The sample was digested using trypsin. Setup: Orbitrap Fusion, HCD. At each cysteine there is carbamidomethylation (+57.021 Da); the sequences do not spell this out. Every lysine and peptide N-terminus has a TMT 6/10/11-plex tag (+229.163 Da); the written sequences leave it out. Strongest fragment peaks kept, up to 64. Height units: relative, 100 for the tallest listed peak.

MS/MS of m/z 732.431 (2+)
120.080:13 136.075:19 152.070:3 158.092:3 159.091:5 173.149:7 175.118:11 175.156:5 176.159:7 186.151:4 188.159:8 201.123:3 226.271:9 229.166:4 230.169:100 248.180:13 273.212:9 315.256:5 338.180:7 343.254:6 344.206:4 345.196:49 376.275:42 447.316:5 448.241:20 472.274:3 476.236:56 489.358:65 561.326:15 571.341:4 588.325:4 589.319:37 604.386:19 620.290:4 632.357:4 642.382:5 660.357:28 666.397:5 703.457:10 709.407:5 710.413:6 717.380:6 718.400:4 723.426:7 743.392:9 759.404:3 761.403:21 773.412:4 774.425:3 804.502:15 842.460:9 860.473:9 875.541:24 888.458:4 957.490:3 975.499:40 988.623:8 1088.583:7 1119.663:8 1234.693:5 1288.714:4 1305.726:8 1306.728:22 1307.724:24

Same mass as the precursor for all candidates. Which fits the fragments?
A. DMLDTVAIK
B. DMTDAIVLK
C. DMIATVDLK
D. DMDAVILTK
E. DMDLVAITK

C = DMIATVDLK.

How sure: 99%
Interpreted peaks:
internal TV	201.123
tag ion	230.169
b1	345.196
y1	376.275
a2	448.241
b2	476.236
y2	489.358
a3	561.326
b3	589.319
y3	604.386
b4	660.357
y4	703.457
parent-18^2	723.426
b5-18	743.392
b5	761.403
y5	804.502
b6-18	842.460
b6	860.473
y6	875.541
b7-18	957.490
b7	975.499
y7	988.623
b8	1088.583
y8	1119.663